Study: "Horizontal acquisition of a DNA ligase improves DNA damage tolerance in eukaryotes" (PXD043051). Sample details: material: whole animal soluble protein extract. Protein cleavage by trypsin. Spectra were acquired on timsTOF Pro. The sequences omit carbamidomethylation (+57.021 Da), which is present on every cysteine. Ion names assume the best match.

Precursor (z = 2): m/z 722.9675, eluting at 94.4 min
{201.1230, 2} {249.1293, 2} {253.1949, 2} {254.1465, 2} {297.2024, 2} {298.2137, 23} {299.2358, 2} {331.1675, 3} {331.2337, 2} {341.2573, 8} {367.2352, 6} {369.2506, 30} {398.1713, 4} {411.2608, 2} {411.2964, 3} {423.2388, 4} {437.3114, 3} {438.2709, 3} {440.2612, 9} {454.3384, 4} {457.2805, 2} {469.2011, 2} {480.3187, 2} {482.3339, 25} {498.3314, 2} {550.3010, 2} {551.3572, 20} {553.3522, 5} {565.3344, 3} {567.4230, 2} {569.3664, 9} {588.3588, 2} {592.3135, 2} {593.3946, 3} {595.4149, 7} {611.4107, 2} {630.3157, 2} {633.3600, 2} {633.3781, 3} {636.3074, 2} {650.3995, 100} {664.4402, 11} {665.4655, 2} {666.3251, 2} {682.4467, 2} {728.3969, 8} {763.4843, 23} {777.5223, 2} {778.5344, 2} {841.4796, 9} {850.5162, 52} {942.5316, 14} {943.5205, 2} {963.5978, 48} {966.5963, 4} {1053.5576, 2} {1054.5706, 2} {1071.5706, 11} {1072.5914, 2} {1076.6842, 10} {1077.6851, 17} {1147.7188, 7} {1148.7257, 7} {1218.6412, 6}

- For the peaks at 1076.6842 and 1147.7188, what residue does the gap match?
  Peak-to-peak difference 71.0346; matches alanine (A), residue mass 71.0371.

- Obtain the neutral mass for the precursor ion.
  The m/z less the proton mass (1.00728), all multiplied by 2, is 1443.920 Da.

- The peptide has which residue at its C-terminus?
  It is arginine (R).

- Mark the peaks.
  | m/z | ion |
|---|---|
| 440.26 | y4 |
| 553.35 | y5 +L |
| 650.40 | y6 +P |
| 763.48 | y7 +I |
| 850.52 | y8 +S |
| 963.60 | y9 +L |
| 1076.68 | y10 +I |
| 1147.72 | y11 +A |
| 298.21 | b3 +ALL |
| 369.25 | b4 +A |
| 482.33 | b5 +I |
| 595.41 | b6 +L |
| 682.45 | b7 +S |
| 423.24 | y4-NH3 |
| 633.38 | y6-NH3 |
| 664.44 | b7-H2O |
| 777.52 | b8-H2O |
| 341.26 | a4 |
| 454.34 | a5 |
| 567.42 | a6 |
| 201.12 | int(LS) |
| 411.26 | int(LSIP) |
| 411.30 | int(LLAI) |
| 1148.73 | y11 iso1 |

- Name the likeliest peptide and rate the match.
  1. ALLAILSIPLPAPR [99%]
Looks chimeric with: DIFETIYYAALK, charge 2, m/z 723.88; its peaks: y3 331.23, y5 565.33, y6 728.40, y7 841.48, y8 942.53, y9 1071.57, y10 1218.64